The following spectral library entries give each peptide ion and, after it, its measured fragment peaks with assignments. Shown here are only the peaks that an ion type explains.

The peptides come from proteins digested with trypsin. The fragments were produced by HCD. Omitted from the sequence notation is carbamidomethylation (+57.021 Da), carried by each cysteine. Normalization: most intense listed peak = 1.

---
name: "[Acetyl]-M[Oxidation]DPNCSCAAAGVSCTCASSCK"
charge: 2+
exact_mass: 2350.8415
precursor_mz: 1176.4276
moz: [190.053, 212.103, 305.080, 307.143, 327.130, 372.133, 394.175, 481.206, 516.174, 552.244, 676.205, 712.274, 813.322, 905.256, 973.353, 994.306, 1024.389, 1060.384, 1065.341, 1081.905, 1136.380, 1159.451, 1167.917, 1193.400, 1216.473, 1287.511, 1292.469, 1358.546, 1429.585, 1589.617, 1676.648]
I: [0.115, 0.283, 0.118, 0.214, 0.163, 0.151, 0.235, 0.349, 0.114, 0.209, 0.333, 0.195, 0.184, 0.102, 0.184, 0.138, 0.274, 1.000, 0.305, 0.298, 0.238, 0.123, 0.120, 0.106, 0.789, 0.499, 0.232, 0.288, 0.194, 0.113, 0.137]
label: ["b1", "internal PN", "b2", "y2", "internal DPN", "internal PNC", "y3", "y4", "b4", "y5", "b5", "y6", "y7", "b7-H2O", "y8", "b8", "y19^2", "y9", "b9", "y20^2", "b10", "y10", "precursor-NH3^2", "b11", "y11", "y12", "b12", "y13", "y14", "y15", "y16"]
Conf.: high